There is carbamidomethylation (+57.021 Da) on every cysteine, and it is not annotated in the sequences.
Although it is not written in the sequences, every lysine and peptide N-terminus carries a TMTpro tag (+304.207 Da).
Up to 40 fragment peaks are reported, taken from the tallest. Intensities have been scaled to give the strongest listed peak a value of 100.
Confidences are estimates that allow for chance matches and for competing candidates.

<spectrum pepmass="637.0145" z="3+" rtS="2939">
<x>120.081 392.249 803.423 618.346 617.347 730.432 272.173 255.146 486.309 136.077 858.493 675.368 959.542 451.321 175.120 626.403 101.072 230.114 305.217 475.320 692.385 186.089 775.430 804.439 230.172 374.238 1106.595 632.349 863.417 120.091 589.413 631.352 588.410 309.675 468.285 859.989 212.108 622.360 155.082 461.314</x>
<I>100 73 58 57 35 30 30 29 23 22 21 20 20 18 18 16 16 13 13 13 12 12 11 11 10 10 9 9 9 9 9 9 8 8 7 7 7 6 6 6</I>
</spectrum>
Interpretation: SPEGQFTQLMTLPR [near certain]
Calculated mass: 1908.0100 Da
Precursor mass error: +6.1 ppm
From protein: Phosphatidate cytidylyltransferase, mitochondrial (Tamm41, Q3TUH1)
Protein's organism: Mus musculus
Peak assignments: 120.081 imm(F), 392.249 b1, 803.423 b5, 618.346 b3, 617.347 y5, 730.432 y6, 272.173 y2, 255.146 y2-NH3, 486.309 y4, 858.493 y7, 675.368 b4, 959.542 y8, 175.120 y1, 101.072 imm(Q), 230.114 internal TQ, 305.217 tag ion, 186.089 internal GQ, 775.430 a5

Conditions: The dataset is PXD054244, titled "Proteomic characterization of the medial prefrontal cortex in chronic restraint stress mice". The sample was taken from Mus musculus. Recorded for this sample: material: medial prefrontal cortex. The peptides come from proteins digested with trypsin. Which instrument? Orbitrap Fusion Lumos.